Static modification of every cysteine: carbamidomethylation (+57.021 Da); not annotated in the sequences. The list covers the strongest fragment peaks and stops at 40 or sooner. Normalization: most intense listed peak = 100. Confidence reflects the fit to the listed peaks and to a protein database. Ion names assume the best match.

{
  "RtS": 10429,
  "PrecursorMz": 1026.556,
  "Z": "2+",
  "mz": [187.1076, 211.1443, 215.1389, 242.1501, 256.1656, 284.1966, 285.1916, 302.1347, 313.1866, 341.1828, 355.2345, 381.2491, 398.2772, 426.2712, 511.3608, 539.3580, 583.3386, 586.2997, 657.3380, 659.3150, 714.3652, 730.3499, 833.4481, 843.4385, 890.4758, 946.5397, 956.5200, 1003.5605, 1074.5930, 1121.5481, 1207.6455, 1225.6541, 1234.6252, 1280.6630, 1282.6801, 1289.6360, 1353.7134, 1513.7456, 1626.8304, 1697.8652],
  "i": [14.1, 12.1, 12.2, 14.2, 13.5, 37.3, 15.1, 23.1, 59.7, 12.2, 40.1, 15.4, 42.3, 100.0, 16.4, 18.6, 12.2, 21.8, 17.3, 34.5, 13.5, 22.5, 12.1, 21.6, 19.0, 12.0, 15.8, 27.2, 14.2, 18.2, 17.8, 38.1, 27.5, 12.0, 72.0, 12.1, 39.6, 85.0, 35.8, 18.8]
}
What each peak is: 659.3150 [y6+], 730.3499 [y7+ +A], 843.4385 [y8+ +L], 956.5200 [y9+ +L], 1225.6541 [y12+ +PTA], 1282.6801 [y13+ +G], 1353.7134 [y14+ +A], 1513.7456 [y15+ +C], 1626.8304 [y16+ +I], 1697.8652 [y17+ +A], 284.1966 [b3+ +GLI], 355.2345 [b4+ +A], 426.2712 [b5+ +A], 539.3580 [b6+ +I], 1207.6455 [y12-H2O+], 398.2772 [a5+], 511.3608 [a6+], 256.1656 [internal IAA]
Call: GLIAAICAGPTALLAHEIGFG (prob. 99%)
Chemical formula: C93H150N24O26S
Calculated monoisotopic mass: 2051.0874 Da
Backbone bonds with an ion: 11 of 20
Protein match: Parkinson disease protein 7 (PARK7, Q99497)
Observed mass: 2051.097 Da
Residues whose order the peaks leave open: G1-I3, P10-A12, H16-G21

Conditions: The sample material stems from Homo sapiens. The sample: run type: fraction series; material: cell lysate tryptic digest; method: 2D SCX-RP UHPLC-MS/MS, long gradients; fraction: SCX 50 mM salt step. The experiment used HCD for fragmentation.